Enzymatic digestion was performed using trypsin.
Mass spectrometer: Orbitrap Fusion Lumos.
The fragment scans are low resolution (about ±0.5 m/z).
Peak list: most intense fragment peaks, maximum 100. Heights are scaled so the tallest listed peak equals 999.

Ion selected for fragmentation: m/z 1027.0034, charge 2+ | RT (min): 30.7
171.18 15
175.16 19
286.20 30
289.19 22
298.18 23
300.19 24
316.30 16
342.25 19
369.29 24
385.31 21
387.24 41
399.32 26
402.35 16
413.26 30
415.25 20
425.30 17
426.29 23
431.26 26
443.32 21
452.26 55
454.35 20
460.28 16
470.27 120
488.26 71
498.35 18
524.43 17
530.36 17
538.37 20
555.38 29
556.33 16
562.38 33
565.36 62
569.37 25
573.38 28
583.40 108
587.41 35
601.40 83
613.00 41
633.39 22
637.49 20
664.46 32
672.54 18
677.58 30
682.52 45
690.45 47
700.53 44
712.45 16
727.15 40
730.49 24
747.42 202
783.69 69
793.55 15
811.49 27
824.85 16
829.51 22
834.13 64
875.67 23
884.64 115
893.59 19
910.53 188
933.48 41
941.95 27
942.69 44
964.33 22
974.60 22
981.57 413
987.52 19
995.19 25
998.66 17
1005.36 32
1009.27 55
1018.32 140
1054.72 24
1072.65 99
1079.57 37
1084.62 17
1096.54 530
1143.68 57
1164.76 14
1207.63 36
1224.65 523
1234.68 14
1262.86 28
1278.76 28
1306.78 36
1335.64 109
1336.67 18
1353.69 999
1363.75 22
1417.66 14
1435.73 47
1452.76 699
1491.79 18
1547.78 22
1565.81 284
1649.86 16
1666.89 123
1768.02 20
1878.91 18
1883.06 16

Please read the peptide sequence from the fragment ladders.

The uncharged mass of the precursor at m/z 1027.0034 (2+) is 2051.992 Da.

The y series goes from the C-terminus, and its starting value is water plus a proton (19.018):
y1 175.16: +156.14 = R
y2 289.19: +114.03 = N
y3 402.35: +113.16 = L/I
y4 562.38: +160.03 = C(+57.02)
y5 633.39: +71.01 = A
y6 690.45: +57.06 = G
y7 747.42: +56.97 = G
y8 910.53: +163.11 = Y
y9 981.57: +71.04 = A
y10 1096.54: +114.97 = D
y11 1224.65: +128.11 = K/Q
y12 1353.69: +129.04 = E
y13 1452.76: +99.07 = V
y14 1565.81: +113.05 = L/I
y15 1666.89: +101.08 = T
y16 1768.02: +101.13 = T
What is left from the last y ion to MH+: 284.98 = possibly E + R, or V + W (order not shown)

b ions: N-terminus first, starting mass one proton (1.007):
b2 171.18: +170.17 = possibly A + V, or G + L/I (order not shown)
b3 286.20: +115.02 = D
b4 387.24: +101.04 = T
b5 488.26: +101.02 = T
b6 601.40: +113.14 = L/I
b7 700.53: +99.13 = V
b8 829.51: +128.98 = E
b10 1072.65: +243.14 = possibly D + K/Q, or E + N, or G + W, or R + S (order not shown)
b11 1143.68: +71.03 = A
b12 1306.78: +163.10 = Y
b13 1363.75: +56.97 = G
b ion 1491.79: +128.04 = possibly K/Q, or A + G (order not shown)
b ion 1878.91: +387.12 = an unread stretch
(MH+ - H2O) less the final b ion: 156.08 = R

These steps get as far as <170.17>DTTLVE(K/Q)DAYGGAC[+57.0215]LNR, leaving the gaps open. L = Leu or Ile.

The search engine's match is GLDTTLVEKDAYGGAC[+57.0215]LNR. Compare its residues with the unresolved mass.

Gap 170.17 -> GL (170.106)
Total: 2051.995 Da calculated, 2051.992 Da from the precursor.

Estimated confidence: almost certain, 99%
Peak labels: {"171.18": "b2", "175.16": "y1", "286.20": "b3", "289.19": "y2", "369.29": "b4-H2O", "385.31": "y3-NH3", "387.24": "b4", "402.35": "y3", "470.27": "b5-H2O", "488.26": "b5", "562.38": "y4", "573.38": "a6", "583.40": "b6-H2O", "601.40": "b6", "613.00": "y11++", "633.39": "y5", "677.58": "y12++", "682.52": "b7-H2O", "690.45": "y6", "700.53": "b7", "727.15": "y13++", "730.49": "y7-NH3", "747.42": "y7", "783.69": "y14++", "811.49": "b8-H2O", "829.51": "b8", "834.13": "y15++", "884.64": "y16++", "910.53": "y8", "941.95": "y17++", "981.57": "y9", "1018.32": "prec-H2O++", "1054.72": "b10-H2O", "1072.65": "b10", "1079.57": "y10-NH3", "1096.54": "y10", "1143.68": "b11", "1207.63": "y11-NH3", "1224.65": "y11", "1278.76": "a12", "1306.78": "b12", "1335.64": "y12-H2O", "1353.69": "y12", "1363.75": "b13", "1435.73": "y13-NH3", "1452.76": "y13", "1491.79": "b15", "1547.78": "y14-H2O", "1565.81": "y14", "1666.89": "y15", "1768.02": "y16", "1878.91": "b18"}